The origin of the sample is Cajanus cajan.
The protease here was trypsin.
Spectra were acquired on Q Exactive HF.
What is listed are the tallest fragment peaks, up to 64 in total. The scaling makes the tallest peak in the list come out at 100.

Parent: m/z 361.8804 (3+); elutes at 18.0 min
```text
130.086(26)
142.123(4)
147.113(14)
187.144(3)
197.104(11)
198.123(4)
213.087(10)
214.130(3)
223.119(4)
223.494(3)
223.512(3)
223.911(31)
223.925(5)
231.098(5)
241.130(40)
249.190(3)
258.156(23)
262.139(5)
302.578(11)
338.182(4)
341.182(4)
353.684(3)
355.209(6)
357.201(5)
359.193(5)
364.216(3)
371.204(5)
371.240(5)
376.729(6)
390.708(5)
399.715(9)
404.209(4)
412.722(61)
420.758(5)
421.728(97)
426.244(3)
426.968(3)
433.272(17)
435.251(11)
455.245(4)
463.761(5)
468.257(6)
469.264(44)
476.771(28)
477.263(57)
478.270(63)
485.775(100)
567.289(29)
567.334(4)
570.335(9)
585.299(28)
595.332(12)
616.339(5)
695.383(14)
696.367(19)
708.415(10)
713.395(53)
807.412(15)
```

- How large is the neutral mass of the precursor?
  Multiplying (m/z − 1.00728) by 3 gives a neutral mass of 1082.619 Da.

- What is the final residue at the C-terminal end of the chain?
  Lysine, i.e. K.

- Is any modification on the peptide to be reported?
  Negative.

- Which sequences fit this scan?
  LTRPTRPDK
Confidence: 99%

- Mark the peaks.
  147.11 y1 +K
262.14 y2 +D
359.19 y3 +P
616.34 y5 +TR
713.40 y6 +P
357.20 y6²⁺
435.25 y7²⁺ +R
485.78 y8²⁺ +T
371.24 b3 +LTR
469.26 b8²⁺
130.09 y1-NH3
341.18 y3-H2O
695.38 y6-H2O
696.37 y6-NH3
426.24 y7-H2O²⁺
476.77 y8-H2O²⁺
477.26 y8-NH3²⁺
708.42 b6-NH3
187.14 a2
213.09 internal PD
258.16 internal TR
355.21 internal TRP
567.29 internal PTRPD

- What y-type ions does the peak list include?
  y1, y2, y3, y5, y6, y7 and y8.

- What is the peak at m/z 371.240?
  At m/z 371.240: b3, corresponding to the first 3 residues (LTR), charge 1+.

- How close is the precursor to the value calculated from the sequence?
  The calculated value is m/z 361.8805, and the resulting error is -0.2 ppm.